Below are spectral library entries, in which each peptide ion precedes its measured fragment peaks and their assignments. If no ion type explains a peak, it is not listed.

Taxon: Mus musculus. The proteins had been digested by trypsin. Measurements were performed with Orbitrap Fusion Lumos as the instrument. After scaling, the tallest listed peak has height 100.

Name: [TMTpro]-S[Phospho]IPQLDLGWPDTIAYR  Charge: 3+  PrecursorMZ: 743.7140
136.075 4 imm(Y)
159.091 39 imm(W)
175.119 9 y1
201.123 4 internal LD-CO
213.087 5 internal PD
226.118 13 internal PQ
229.118 4 internal LD
296.124 4 internal PDT-H2O
305.214 5 cleaved tag
314.134 8 internal PDT
409.218 7 y3
454.229 16 internal PQLD
487.319 86 b2-H3PO4
522.303 5 y4
585.296 8 b2
623.350 41 y5
712.430 19 b4-H3PO4
738.377 12 y6
810.407 13 b4
818.405 5 y7-NH3
835.429 100 y7
940.539 14 b6-H3PO4
1021.508 14 y8
1038.517 10 b6
1078.529 36 y9
1110.644 14 b8-H3PO4
1191.613 7 y10
1208.624 3 b8
1306.638 9 y11
Posterior probability: 0.99

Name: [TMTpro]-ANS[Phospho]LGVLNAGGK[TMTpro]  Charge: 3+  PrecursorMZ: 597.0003
158.092 10 internal NA-CO
186.087 10 internal NA
228.134 17 internal LN
305.214 14 cleaved tag
376.251 12 b1
451.320 37 y1
490.294 13 b2
508.341 77 y2
559.316 41 b3-H3PO4
565.363 100 y3
636.400 41 y4
672.400 57 b4-H3PO4
729.421 84 b5-H3PO4
733.416 16 y5-NH3
750.443 36 y5
827.398 59 b5
828.489 55 b6-H3PO4
846.500 15 y6-NH3
898.471 11 a6
926.466 33 b6
1126.653 15 b9-H3PO4
Posterior probability: 0.99